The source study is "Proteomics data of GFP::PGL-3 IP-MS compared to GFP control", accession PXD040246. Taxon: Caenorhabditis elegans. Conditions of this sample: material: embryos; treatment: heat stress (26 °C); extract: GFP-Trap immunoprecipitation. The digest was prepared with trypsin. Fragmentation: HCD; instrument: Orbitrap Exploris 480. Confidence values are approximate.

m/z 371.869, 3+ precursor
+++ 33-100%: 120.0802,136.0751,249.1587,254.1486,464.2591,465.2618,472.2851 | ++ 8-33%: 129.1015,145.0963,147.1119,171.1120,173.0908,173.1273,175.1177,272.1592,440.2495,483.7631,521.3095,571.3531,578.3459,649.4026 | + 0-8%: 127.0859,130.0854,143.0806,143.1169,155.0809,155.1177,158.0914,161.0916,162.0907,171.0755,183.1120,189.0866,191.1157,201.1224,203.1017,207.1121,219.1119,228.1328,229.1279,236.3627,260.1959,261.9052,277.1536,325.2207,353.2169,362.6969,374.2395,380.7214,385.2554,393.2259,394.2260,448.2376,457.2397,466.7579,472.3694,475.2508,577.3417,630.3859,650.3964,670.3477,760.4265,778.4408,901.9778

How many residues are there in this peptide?
The peptide has 9 residues.

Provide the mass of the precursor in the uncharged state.
1112.585 Da, which is the difference m/z − 1.00728 multiplied by 3.

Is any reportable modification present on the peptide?
No, there is none to report.

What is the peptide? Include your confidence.
1. FSTEKFNLK (99%)

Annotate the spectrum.
120.08 [imm(F)] | 483.76 [y(8)++] | 129.10 [y(1)-H2O+] | 440.25 [y(7)++] | 649.40 [y(5)+] | 521.31 [y(4)+] | 147.11 [y(1)+] | 207.11 [a(2)+] | 778.44 [y(6)+] | 130.09 [y(1)-NH3+] | 380.72 [y(6)-H2O++] | 374.24 [y(3)+] | 260.20 [y(2)+] | 760.43 [y(6)-H2O+]